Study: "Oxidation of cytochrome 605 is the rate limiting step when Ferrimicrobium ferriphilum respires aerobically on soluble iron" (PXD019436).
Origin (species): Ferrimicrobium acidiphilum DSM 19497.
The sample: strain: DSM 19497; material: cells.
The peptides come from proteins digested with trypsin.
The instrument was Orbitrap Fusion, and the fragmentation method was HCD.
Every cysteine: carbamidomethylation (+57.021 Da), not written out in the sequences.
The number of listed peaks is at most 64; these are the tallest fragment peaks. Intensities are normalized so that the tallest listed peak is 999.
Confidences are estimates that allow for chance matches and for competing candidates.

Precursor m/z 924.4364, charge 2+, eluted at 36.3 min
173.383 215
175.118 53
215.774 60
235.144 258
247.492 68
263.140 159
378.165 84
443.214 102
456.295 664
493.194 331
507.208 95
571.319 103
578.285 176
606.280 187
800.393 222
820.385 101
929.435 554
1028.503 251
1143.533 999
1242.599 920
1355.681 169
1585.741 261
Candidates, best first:
#1 YVDDIVDVENDDPALR (99%)
Mods: none
Share of listed intensity explained: 93%
Cleavages seen: 11 of 15
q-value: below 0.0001
From protein: All-trans-phytoene synthase (crtB, A0A0D8FX05)
Position in protein: 49-64
Species: Ferrimicrobium acidiphilum
Precursor neutral mass: 1846.858 Da
Annotation:
173.383 215 unassigned
175.118 53 y1
215.774 60 unassigned
235.144 258 a2
247.492 68 unassigned
263.140 159 b2
378.165 84 b3
443.214 102 int. VDDI
456.295 664 y4
493.194 331 b4
507.208 95 unassigned
571.319 103 y5
578.285 176 a5
606.280 187 b5
800.393 222 y7
820.385 101 b7
929.435 554 y8
1028.503 251 y9
1143.533 999 y10
1242.599 920 y11
1355.681 169 y12
1585.741 261 y14